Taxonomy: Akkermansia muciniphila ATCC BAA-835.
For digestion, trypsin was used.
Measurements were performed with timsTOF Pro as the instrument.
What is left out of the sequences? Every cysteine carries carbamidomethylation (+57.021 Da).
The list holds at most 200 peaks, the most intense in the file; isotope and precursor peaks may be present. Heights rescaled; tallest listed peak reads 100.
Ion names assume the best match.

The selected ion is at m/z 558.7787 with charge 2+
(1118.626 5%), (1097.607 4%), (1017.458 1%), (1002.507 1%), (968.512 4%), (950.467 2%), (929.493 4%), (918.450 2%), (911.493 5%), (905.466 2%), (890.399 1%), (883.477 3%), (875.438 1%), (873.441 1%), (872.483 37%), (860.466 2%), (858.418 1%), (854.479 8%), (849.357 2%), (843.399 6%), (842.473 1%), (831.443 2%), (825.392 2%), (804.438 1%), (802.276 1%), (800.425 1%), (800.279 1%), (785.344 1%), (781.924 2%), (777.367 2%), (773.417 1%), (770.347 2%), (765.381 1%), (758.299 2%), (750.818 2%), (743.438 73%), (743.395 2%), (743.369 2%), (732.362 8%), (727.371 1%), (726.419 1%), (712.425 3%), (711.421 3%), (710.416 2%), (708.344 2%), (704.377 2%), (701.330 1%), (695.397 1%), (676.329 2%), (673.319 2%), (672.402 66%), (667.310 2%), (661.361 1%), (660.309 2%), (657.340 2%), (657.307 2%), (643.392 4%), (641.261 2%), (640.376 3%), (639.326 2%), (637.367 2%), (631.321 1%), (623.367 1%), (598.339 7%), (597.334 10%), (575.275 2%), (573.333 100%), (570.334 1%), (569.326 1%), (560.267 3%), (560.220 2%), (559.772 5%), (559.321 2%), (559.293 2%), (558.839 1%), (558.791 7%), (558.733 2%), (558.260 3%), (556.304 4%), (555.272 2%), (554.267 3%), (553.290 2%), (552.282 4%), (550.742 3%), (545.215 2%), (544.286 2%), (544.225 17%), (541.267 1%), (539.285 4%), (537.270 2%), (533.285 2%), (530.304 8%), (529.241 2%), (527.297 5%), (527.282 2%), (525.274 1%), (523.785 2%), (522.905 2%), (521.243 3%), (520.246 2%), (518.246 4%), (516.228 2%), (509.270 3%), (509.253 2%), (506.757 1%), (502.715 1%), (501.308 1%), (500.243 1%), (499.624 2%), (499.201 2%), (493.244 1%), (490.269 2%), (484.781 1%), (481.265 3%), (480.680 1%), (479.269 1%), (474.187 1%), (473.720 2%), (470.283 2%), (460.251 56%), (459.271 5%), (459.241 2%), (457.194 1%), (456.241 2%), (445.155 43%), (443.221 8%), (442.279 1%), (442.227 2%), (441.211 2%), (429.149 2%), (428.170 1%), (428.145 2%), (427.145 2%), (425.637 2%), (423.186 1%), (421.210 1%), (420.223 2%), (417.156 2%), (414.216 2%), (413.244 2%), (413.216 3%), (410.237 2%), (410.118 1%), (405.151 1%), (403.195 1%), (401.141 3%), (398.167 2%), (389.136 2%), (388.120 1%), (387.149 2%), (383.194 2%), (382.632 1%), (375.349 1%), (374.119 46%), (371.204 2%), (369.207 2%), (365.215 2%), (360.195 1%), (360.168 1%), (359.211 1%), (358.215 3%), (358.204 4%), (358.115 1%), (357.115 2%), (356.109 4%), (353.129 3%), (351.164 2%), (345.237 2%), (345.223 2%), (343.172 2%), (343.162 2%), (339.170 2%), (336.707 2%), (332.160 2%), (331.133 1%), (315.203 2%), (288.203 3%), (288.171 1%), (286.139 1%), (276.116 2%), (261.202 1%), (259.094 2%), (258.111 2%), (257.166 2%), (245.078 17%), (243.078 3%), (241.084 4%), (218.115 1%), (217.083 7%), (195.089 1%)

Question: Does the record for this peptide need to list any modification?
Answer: Yes. Modification(s): deamidation on N7.

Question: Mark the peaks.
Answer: y5 = 573.333, y7 = 743.438, y6 = 672.402, y4 = 460.251, b3 = 374.119, b4 = 445.155, y8 = 872.483, b2 = 245.078, b5 = 544.225, y4-NH3 = 443.221, y8-H2O = 854.479, a2 = 217.083, internal EE-H2O = 241.084, y5-NH3 = 556.304, b3-H2O = 356.109, y2 = 288.203, b6 = 657.307, b4-H2O = 427.145, y3 = 345.223, y6(2+) = 336.707, internal EE = 259.094, a5 = 516.228, b3-H2O M+1 = 357.115, y7-NH3 = 726.419, internal LN[Deamidated]G = 286.139

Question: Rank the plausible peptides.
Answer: DEEAVLN[Deamidated]GIR
Confidence: 0.98

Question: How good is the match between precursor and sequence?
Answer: -2.7 ppm, based on a calculated m/z of 558.7802.